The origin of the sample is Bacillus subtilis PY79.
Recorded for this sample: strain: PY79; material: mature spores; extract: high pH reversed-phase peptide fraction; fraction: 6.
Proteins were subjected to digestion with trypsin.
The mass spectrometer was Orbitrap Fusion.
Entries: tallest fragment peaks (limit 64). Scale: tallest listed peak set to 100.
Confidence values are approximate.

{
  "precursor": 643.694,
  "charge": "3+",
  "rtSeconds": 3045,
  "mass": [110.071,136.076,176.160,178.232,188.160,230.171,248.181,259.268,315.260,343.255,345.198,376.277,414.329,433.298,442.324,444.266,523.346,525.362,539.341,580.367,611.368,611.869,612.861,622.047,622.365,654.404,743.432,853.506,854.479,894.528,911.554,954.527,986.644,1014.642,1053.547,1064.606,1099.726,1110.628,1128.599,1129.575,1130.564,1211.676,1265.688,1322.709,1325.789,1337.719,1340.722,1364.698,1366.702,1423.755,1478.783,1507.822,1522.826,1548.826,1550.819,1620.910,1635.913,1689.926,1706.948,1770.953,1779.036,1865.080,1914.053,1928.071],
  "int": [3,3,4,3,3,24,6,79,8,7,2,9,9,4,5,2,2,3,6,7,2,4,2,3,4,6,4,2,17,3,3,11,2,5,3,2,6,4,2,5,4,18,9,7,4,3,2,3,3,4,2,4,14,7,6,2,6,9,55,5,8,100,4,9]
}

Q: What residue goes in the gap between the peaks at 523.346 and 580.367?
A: A gap of 57.021 fits glycine (G), residue mass 57.021.

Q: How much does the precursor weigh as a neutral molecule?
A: 1928.060 Da, obtained as 3 × (m/z − 1.00728).

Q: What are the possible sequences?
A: (+229.16)-IVM(+15.99)ETRPNYGFK(+229.16), almost certain

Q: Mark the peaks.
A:
mz,ion
136.076,imm(Y)
230.171,whole tag
315.260,a1
343.255,b1
376.277,y1
414.329,a2
442.324,b2
523.346,y2
525.362,b3-CH4SO
580.367,y3
622.365,precursor-CH4SO+++
654.404,b4-CH4SO
743.432,y4
911.554,b6-CH4SO
954.527,y6
1110.628,y7
1211.676,y8
1322.709,y9-H2O
1340.722,y9
1423.755,y10-CH4SO
1522.826,y11-CH4SO

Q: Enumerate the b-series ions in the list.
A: b1 and b2.